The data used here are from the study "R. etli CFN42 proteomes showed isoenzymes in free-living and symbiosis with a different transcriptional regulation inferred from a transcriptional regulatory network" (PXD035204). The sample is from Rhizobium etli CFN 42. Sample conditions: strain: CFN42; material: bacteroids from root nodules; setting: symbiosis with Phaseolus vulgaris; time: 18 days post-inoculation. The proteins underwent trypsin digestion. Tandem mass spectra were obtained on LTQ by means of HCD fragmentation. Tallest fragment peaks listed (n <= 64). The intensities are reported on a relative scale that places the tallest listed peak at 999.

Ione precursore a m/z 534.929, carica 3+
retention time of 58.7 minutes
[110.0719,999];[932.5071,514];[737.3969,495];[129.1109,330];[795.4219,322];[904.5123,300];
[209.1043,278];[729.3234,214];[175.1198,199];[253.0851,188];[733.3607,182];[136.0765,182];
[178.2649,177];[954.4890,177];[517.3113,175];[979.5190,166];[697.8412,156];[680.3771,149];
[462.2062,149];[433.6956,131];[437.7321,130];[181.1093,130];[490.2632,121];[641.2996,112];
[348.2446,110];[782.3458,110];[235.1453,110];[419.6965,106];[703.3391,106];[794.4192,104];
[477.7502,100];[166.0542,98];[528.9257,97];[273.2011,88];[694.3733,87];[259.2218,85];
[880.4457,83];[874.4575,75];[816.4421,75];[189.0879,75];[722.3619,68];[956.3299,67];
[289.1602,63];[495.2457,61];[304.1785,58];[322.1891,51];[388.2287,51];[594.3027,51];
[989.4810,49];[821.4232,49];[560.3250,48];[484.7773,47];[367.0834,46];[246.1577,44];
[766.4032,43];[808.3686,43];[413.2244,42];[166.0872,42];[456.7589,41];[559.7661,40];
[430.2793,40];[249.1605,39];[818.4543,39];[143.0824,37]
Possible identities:
1. HALYEDHGYSAAIR 99%
Formula: C71H103N21O22 | Theoretical neutral mass: 1601.7587 Da | Share of listed intensity explained: 48% | Bond coverage: 11 of 13 | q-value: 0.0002 | Protein: Probable translation initiation inhibitor protein (RHE_CH00602, Q2KCL8) | Residues: 13-26
Explained peaks:
[110.0719,999] <Imm-H>;[932.5071,514] <n/a>;[737.3969,495] <y7>;[129.1109,330] <n/a>;[795.4219,322] <n/a>;[904.5123,300] <n/a>;
[209.1043,278] <b2>;[729.3234,214] <b6>;[175.1198,199] <y1>;[253.0851,188] <n/a>;[733.3607,182] <y13++>;[136.0765,182] <Imm-Y>;
[178.2649,177] <n/a>;[954.4890,177] <n/a>;[517.3113,175] <y5>;[979.5190,166] <n/a>;[697.8412,156] <y12++>;[680.3771,149] <y6>;
[462.2062,149] <b8++>;[433.6956,131] <b7++>;[437.7321,130] <y8++>;[181.1093,130] <a2>;[490.2632,121] <n/a>;[641.2996,112] <y11++>;
[348.2446,110] <n/a>;[782.3458,110] <n/a>;[235.1453,110] <n/a>;[419.6965,106] <n/a>;[703.3391,106] <n/a>;[794.4192,104] <n/a>;
[477.7502,100] <n/a>;[166.0542,98] <n/a>;[528.9257,97] <precursor-H2O+++>;[273.2011,88] <n/a>;[694.3733,87] <n/a>;[259.2218,85] <n/a>;
[880.4457,83] <n/a>;[874.4575,75] <y8>;[816.4421,75] <n/a>;[189.0879,75] <n/a>;[722.3619,68] <n/a>;[956.3299,67] <n/a>;
[289.1602,63] <n/a>;[495.2457,61] <y9++>;[304.1785,58] <b3-H2O>;[322.1891,51] <b3>;[388.2287,51] <n/a>;[594.3027,51] <n/a>;
[989.4810,49] <y9>;[821.4232,49] <n/a>;[560.3250,48] <n/a>;[484.7773,47] <n/a>;[367.0834,46] <n/a>;[246.1577,44] <n/a>;
[766.4032,43] <n/a>;[808.3686,43] <n/a>;[413.2244,42] <n/a>;[166.0872,42] <n/a>;[456.7589,41] <n/a>;[559.7661,40] <y10++>;
[430.2793,40] <y4>;[249.1605,39] <n/a>;[818.4543,39] <n/a>;[143.0824,37] <int(AA)>